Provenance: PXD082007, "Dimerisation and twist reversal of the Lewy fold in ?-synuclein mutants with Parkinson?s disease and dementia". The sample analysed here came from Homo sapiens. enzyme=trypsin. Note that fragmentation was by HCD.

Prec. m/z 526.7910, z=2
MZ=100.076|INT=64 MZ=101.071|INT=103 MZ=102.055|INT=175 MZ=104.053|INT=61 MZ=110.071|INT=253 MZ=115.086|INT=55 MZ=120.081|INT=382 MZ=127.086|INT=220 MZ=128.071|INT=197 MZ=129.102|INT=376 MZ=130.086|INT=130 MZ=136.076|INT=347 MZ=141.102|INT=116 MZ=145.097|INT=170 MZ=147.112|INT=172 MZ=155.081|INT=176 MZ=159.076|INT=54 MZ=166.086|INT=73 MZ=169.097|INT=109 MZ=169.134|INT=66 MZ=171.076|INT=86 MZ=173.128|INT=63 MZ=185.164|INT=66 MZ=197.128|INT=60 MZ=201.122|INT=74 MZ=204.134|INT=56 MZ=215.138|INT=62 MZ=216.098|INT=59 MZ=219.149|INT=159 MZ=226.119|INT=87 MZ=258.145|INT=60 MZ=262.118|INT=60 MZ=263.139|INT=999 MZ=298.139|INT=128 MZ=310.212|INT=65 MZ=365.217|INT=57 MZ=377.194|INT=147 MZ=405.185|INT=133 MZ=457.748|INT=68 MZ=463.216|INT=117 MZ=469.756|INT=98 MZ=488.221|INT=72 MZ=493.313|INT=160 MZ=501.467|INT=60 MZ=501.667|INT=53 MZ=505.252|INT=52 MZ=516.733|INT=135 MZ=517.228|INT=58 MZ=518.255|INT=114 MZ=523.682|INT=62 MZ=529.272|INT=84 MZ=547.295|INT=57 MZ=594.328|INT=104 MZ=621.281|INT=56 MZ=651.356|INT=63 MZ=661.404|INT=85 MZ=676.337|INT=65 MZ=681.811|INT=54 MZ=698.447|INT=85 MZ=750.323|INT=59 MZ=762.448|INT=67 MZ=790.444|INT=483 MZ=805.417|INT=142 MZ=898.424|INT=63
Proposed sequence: KPAPVPAEPF 99%
Precursor error: -2.6 ppm; Share of listed intensity explained: 33%; Bond coverage: 5 of 9; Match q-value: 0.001; Protein match: NADH dehydrogenase [ubiquinone] flavoprotein 3, mitochondrial (NDUFV3, P56181); Protein's organism: Homo sapiens; Residues whose order the peaks leave open: K1-V5
Labelled peaks:
102.06 → immonium E
120.08 → immonium F
166.09 → y1
263.14 → y2
298.14 → int(PAE)
365.22 → int(PAPV)
463.22 → y4
493.31 → b5
661.40 → b7
762.45 → a8
790.44 → b8